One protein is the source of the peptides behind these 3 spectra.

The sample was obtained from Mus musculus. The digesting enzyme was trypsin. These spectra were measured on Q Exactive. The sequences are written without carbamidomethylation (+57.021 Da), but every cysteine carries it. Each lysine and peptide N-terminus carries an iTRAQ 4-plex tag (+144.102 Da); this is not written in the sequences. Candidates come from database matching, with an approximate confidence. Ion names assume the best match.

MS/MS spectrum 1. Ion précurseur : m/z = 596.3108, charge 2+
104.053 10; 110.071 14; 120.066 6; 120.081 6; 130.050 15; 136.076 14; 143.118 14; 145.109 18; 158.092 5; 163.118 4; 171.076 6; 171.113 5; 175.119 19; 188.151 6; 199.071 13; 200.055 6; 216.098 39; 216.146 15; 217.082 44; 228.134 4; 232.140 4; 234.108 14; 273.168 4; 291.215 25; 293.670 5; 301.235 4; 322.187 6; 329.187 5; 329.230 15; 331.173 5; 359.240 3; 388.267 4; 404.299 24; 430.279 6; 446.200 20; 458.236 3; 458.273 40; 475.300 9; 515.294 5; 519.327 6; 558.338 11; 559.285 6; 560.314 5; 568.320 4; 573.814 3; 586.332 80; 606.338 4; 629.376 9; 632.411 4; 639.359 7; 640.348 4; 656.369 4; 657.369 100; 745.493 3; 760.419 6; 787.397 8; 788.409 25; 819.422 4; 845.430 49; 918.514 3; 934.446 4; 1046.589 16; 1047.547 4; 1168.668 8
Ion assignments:
y1: 120.066
y2: 234.108
b1: 216.146
b2: 329.230
b3: 458.273
b4: 586.332
b5: 657.369
b6: 788.409
b7: 845.430
y2-H2O: 216.098
y2-NH3: 217.082
b4-H2O: 568.320
b5-H2O: 639.359
b5-NH3: 640.348
a1: 188.151
a2: 301.235
a3: 430.279
a4: 558.338
a5: 629.376
a6: 760.419
internal GI-CO: 143.118
internal GI: 171.113
internal IN: 228.134
imm M: 104.053
tag ion: 145.109
Sequence: ALEQAMGINT (0.99)

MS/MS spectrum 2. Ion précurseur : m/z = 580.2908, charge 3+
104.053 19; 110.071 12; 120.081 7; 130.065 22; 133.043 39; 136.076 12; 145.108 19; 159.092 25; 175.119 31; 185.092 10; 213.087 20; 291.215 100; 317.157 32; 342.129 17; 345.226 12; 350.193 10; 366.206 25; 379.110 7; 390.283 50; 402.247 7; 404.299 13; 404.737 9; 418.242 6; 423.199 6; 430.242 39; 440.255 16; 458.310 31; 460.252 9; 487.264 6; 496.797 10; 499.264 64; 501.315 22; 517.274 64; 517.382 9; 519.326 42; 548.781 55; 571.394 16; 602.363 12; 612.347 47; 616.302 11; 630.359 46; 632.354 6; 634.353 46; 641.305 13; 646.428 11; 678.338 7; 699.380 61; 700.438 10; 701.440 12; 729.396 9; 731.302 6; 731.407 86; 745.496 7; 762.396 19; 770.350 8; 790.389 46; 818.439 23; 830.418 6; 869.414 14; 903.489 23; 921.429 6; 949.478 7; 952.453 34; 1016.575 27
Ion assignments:
y1: 291.215
y2: 390.283
y3: 519.326
y4: 634.353
y5: 731.407
y5^2: 366.206
y6: 818.439
y7: 949.478
b2: 317.157
b3: 430.242
b4: 517.274
b5: 630.359
b6: 790.389
b7: 921.429
y3-H2O: 501.315
b4-H2O: 499.264
b5-H2O: 612.347
a3: 402.247
a5: 602.363
a6: 762.396
internal SP: 185.092
internal PD: 213.087
internal PDE: 342.129
internal CMS: 379.110
imm M: 104.053
imm C(cam): 133.043
tag ion: 145.108
Sequence: GDLSLCMSPDEVK (0.99)

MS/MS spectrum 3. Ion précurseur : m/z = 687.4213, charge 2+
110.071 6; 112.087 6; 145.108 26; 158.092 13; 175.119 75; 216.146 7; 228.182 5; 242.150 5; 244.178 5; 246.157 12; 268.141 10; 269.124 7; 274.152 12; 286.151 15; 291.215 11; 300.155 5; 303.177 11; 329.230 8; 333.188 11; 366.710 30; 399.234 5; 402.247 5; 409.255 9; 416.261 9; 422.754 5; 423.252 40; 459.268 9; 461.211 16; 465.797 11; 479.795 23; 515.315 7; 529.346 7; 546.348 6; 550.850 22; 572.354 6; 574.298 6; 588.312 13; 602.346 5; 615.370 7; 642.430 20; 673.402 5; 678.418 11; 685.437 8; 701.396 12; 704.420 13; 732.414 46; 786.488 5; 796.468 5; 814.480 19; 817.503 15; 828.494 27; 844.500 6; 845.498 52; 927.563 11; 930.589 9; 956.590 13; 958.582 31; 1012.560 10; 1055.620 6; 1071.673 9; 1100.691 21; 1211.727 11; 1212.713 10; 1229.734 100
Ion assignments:
y1: 175.119
y2: 303.177
y3: 416.261
y4: 529.346
y5: 642.430
y7: 828.494
y8: 1100.691
y8^2: 550.850
b1: 274.152
b2: 546.348
b4: 732.414
b4^2: 366.710
b5: 845.498
b5^2: 423.252
b6: 958.582
b6^2: 479.795
b7: 1071.673
y1-NH3: 158.092
y2-NH3: 286.151
y3-NH3: 399.234
a1: 246.157
a4: 704.420
a5: 817.503
a6: 930.589
prec-H2O^2: 678.418
internal IQ: 242.150
internal GEL: 300.155
internal KGE: 459.268
internal KGEL: 572.354
imm R-NH3: 112.087
tag ion: 145.108
Sequence: EKGELLIQR (0.99)

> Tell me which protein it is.
Cilia- and flagella-associated protein 161 (Cfap161, Q6P8Y0).

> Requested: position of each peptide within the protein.
EKGELLIQR (34-42), GDLSLCMSPDEVK (89-101), ALEQAMGINT (294-303).

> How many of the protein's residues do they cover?
Residues covered: 32; residues in the protein: 303; coverage: 11%.